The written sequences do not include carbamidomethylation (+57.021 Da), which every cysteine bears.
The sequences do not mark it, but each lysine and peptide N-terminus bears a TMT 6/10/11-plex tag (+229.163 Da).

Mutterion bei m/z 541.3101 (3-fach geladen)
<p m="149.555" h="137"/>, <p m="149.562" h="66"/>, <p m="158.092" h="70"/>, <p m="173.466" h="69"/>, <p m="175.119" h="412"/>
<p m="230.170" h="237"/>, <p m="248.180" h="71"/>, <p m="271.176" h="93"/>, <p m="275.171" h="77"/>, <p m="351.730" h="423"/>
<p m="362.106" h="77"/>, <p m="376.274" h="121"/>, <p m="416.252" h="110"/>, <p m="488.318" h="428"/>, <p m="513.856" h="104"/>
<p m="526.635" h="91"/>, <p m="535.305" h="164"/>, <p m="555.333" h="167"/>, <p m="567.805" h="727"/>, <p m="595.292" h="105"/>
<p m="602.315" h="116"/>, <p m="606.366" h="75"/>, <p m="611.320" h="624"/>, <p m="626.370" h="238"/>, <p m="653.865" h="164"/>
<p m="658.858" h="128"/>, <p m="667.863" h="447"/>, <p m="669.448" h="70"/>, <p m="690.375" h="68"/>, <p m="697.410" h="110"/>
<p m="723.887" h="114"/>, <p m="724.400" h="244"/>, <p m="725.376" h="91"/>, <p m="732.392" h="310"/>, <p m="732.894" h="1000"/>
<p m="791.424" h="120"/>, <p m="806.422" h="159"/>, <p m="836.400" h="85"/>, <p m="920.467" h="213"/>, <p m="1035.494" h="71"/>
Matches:
  KDETSDSILR (confident)
Modified residues: only the fixed ones
Calculated mass: 1620.9088 Da
Error: -0.2 ppm
Explained intensity: 57%
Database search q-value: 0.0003
From protein: DUF7624 domain-containing protein (CTHT_0058270, G0SCS6)
Precursor neutral mass: 1620.908 Da
Order taken from the database: S5-D6
Labelled peaks: 158.092 = y1-NH3, 175.119 = y1, 230.170 = intact tag, 271.176 = y2-NH3, 351.730 = b2(2+), 416.252 = b3(2+), 488.318 = y4, 535.305 = p-H2O(3+), 567.805 = b6(2+), 602.315 = b7-H2O(2+), 611.320 = b7(2+), 658.858 = b8-H2O(2+), 667.863 = b8(2+), 690.375 = y6, 724.400 = b9(2+), 791.424 = y7, 920.467 = y8, 1035.494 = y9

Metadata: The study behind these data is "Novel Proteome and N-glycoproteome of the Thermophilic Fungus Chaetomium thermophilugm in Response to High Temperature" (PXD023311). Sample organism: Thermochaetoides thermophila. The sample: strain: CGMCC 3.17990; material: mycelium; medium: CCM medium; time: 3 days growth; temperature: 30, 50 and 55 °C mixed in one TMT set; fraction: 12. enzyme=trypsin. The peptide ions were fragmented by HCD; the mass spectrometer was Q Exactive Plus.